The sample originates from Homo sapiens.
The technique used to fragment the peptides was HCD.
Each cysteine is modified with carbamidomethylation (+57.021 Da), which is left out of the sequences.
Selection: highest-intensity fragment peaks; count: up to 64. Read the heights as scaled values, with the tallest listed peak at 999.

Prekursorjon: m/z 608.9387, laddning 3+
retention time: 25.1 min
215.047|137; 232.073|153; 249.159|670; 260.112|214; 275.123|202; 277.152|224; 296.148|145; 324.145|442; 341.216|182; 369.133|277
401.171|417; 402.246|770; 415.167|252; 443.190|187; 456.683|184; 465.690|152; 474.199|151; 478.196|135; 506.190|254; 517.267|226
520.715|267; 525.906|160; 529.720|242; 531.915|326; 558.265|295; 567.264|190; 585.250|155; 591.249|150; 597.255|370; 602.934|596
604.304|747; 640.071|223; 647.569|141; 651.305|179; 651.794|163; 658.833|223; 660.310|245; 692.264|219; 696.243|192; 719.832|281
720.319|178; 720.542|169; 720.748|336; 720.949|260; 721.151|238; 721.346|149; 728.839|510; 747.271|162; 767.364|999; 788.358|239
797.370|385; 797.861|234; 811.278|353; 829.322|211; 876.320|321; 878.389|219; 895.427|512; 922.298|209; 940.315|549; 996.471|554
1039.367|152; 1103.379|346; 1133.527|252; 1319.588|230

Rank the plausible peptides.
ACHHWHTQYSN(+0.98)NIR
Probability: 98%
Other candidates: none found

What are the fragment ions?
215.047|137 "unassigned"; 232.073|153 "b2"; 249.159|670 "unassigned"; 260.112|214 "unassigned"; 275.123|202 "int HH"; 277.152|224 "unassigned"; 296.148|145 "int HW-28"; 324.145|442 "int HW"; 341.216|182 "unassigned"; 369.133|277 "b3"
401.171|417 "unassigned"; 402.246|770 "y3"; 415.167|252 "b6(2+)"; 443.190|187 "unassigned"; 456.683|184 "b7-18(2+)"; 465.690|152 "b7(2+)"; 474.199|151 "unassigned"; 478.196|135 "a4"; 506.190|254 "b4"; 517.267|226 "y4"
520.715|267 "b8-18(2+)"; 525.906|160 "unassigned"; 529.720|242 "b8(2+)"; 531.915|326 "y12(3+)"; 558.265|295 "y9-18(2+)"; 567.264|190 "y9(2+)"; 585.250|155 "unassigned"; 591.249|150 "unassigned"; 597.255|370 "unassigned"; 602.934|596 "precursor-18(3+)"
604.304|747 "y5"; 640.071|223 "unassigned"; 647.569|141 "unassigned"; 651.305|179 "y10-18(2+)"; 651.794|163 "y10-17(2+)"; 658.833|223 "unassigned"; 660.310|245 "y10(2+)"; 692.264|219 "b5"; 696.243|192 "unassigned"; 719.832|281 "y11-18(2+)"
720.319|178 "y11-17(2+)"; 720.542|169 "unassigned"; 720.748|336 "unassigned"; 720.949|260 "unassigned"; 721.151|238 "unassigned"; 721.346|149 "unassigned"; 728.839|510 "y11(2+)"; 747.271|162 "unassigned"; 767.364|999 "y6"; 788.358|239 "y12-18(2+)"
797.370|385 "y12(2+)"; 797.861|234 "unassigned"; 811.278|353 "unassigned"; 829.322|211 "b6"; 876.320|321 "unassigned"; 878.389|219 "y7-17"; 895.427|512 "y7"; 922.298|209 "unassigned"; 940.315|549 "unassigned"; 996.471|554 "y8"
1039.367|152 "unassigned"; 1103.379|346 "unassigned"; 1133.527|252 "y9"; 1319.588|230 "y10"